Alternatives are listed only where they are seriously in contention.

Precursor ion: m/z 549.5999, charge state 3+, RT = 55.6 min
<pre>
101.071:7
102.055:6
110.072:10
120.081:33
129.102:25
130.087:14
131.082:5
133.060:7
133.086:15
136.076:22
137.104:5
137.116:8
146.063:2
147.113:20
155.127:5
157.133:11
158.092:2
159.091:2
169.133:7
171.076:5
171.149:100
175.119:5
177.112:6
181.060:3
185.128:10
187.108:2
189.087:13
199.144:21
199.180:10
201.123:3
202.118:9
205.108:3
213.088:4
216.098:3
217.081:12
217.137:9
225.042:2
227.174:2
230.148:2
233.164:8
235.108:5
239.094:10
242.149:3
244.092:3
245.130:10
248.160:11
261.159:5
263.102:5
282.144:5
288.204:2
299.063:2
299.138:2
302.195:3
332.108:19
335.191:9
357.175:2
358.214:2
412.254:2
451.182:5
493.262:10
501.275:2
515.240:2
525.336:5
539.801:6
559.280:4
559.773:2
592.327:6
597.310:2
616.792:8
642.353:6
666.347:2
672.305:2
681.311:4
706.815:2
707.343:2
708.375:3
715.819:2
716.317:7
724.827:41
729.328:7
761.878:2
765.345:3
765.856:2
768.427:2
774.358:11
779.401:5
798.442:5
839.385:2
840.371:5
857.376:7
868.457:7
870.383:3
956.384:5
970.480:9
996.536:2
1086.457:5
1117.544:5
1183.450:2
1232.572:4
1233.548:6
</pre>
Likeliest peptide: VVSEDFLQDVSASTK + a sodium ion in place of a proton (+21.982 Da) (site open) 90%
Protein: Poly [ADP-ribose] polymerase 1 (PARP1, P09874)
Taxon: Homo sapiens
Interpreted peaks: immonium Q = 101.071, immonium E = 102.055, immonium F = 120.081, y1-H2O = 129.102, y1-NH3 = 130.087, y1 = 147.113, y3-H2O++ = 159.091, internal ST-H2O = 171.076, a2 = 171.149, internal VS = 187.108, internal ST = 189.087, b2 = 199.144, internal SE = 217.081, y2-H2O = 230.148, internal FL-CO = 233.164, internal DF-CO = 235.108, internal LQ = 242.149, y2 = 248.160, internal FL = 261.159, internal DF = 263.102, internal SED = 332.108, y3 = 335.191, y5 = 493.262, y10++ = 559.280, y6 = 592.327, y11++ = 616.792, y12-H2O++ = 672.305, y12++ = 681.311, y13-H2O++ = 715.819, y13-NH3++ = 716.317, y13++ = 724.827, y7 = 729.328, y14-H2O++ = 765.345, y14-NH3++ = 765.856, y14++ = 774.358, y8-H2O = 839.385, y8-NH3 = 840.371, y9 = 970.480, y10 = 1117.544, y11 = 1232.572

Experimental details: The sample under study is from Homo sapiens. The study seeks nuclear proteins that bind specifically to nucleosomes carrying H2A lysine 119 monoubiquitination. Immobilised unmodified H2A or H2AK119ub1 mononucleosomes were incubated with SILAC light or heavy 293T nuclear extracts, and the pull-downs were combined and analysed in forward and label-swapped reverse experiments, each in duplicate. Protease for the digest: trypsin. The mass spectrometer used was Q Exactive, with HCD as the fragmentation method.